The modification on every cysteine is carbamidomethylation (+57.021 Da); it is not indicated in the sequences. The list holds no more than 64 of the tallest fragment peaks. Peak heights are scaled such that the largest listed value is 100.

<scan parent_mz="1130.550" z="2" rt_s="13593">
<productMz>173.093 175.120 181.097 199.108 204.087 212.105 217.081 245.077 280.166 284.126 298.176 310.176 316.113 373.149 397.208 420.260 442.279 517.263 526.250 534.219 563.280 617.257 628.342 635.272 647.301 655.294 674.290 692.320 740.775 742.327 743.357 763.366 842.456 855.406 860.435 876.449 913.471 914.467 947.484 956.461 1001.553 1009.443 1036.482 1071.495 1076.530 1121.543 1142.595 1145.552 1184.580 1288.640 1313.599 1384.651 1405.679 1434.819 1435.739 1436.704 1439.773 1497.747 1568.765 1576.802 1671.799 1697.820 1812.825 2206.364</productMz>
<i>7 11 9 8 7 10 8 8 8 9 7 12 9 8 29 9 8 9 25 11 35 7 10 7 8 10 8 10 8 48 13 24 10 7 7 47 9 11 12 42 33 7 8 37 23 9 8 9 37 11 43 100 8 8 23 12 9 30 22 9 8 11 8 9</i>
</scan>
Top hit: KTAFDEAIAELDTLSEESYK
ID confidence: 0.99
Mods: none
Elemental formula: C99H154N22O38
Protein match: 14-3-3 protein zeta/delta (YWHAZ, P63104)
Position in protein: 193-212
Protein's organism: Homo sapiens
Measured neutral mass: 2259.085 Da
Stretches of unproven order: K1-F4, Y19-K20
Interpreted peaks: 310.18 [y(2)], 397.21 [y(3)], 526.25 [y(4)], 655.29 [y(5)], 742.33 [y(6)], 855.41 [y(7)], 956.46 [y(8)], 1071.50 [y(9)], 1184.58 [y(10)], 1313.60 [y(11)], 1384.65 [y(12)], 1497.75 [y(13)], 1568.77 [y(14)], 1697.82 [y(15)], 1812.83 [y(16)], 563.28 [b(5)], 692.32 [b(6)], 763.37 [b(7)], 876.45 [b(8)], 947.48 [b(9)], 1076.53 [b(10)], 1405.68 [b(13)], 1121.54 [prec-H2O++], 173.09 [internal TA], 217.08 [internal DT], 245.08 [internal DE], 316.11 [internal DEA]

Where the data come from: In terms of species, the sample is from Homo sapiens. Conditions of this sample: material: colon mucosa biopsy (sigmoid); clinical group: healthy control; method: nanoLC C18, Q Exactive Plus, positive DDA, label-free. Fragmentation method: HCD.